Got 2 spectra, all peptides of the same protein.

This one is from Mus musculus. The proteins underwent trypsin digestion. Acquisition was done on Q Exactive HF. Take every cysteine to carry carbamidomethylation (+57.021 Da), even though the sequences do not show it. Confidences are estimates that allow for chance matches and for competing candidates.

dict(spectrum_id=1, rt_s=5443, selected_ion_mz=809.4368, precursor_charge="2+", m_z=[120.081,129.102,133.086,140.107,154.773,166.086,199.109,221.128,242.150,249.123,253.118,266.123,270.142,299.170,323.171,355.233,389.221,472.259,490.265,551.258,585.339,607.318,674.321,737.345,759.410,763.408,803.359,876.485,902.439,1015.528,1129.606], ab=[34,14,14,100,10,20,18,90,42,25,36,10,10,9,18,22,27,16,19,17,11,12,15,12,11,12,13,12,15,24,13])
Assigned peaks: y1+ +F 166.086, y2+ +S 253.118, y6+ 674.321, y7+ +E 803.359, y8+ +V 902.439, y9+ +L 1015.528, b2+ +TF 249.123, b4+ +GK(+56.03) 490.265, b4-H2O+ 472.259, b5-H2O+ 585.339, a2+ 221.128, int. GK(+56.03) 242.150, int. HQ 266.123, int. GK(+56.03)L 355.233, int. FGK(+56.03) 389.221, immonium F 120.081
Top hit: TFGK(+56.03)LLVEHQGVSF
Confidence: strong
Competing matches: -

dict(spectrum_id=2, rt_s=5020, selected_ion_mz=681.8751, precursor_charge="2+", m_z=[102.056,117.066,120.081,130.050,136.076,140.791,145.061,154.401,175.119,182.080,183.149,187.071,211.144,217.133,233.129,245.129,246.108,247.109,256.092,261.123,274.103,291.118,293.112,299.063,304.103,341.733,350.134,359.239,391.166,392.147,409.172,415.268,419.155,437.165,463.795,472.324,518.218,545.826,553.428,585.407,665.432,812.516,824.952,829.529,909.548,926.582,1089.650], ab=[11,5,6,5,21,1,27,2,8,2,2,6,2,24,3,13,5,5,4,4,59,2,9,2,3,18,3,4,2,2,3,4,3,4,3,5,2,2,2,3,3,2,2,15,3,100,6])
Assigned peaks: y1+ +R 175.119, y2+ +K(+56.03) 359.239, y3+ +I 472.324, y4+ +L 585.407, y5++ +P 341.733, y6+ +F 829.529, y6++ 415.268, y7+ +P 926.582, y7++ 463.795, y8+ +Y 1089.650, b2+ +SG 145.061, b3+ +E 274.103, b4+ +Y 437.165, y5-NH3+ 665.432, y7-NH3+ 909.548, b3-H2O+ 256.092, b4-H2O+ 419.155, a2+ 117.066, a3+ 246.108, a4+ 409.172, int. PL-CO 183.149, int. GE 187.071, int. PL 211.144, int. PF-CO 217.133, int. YP-CO 233.129, int. PF 245.129, int. YP 261.123, int. EY 293.112, int. GEY 350.134, immonium E 102.056, immonium F 120.081, immonium Y 136.076
Top hit: SGEYPFPLIK(+56.03)R
Confidence: strong
Competing matches: -

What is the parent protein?
Medium-chain specific acyl-CoA dehydrogenase, mitochondrial (Acadm, P45952).

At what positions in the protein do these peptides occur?
SGEYPFPLIKR (70-80), TFGKLLVEHQGVSF (308-321).

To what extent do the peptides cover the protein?
6% coverage, from 25 of 421 residues.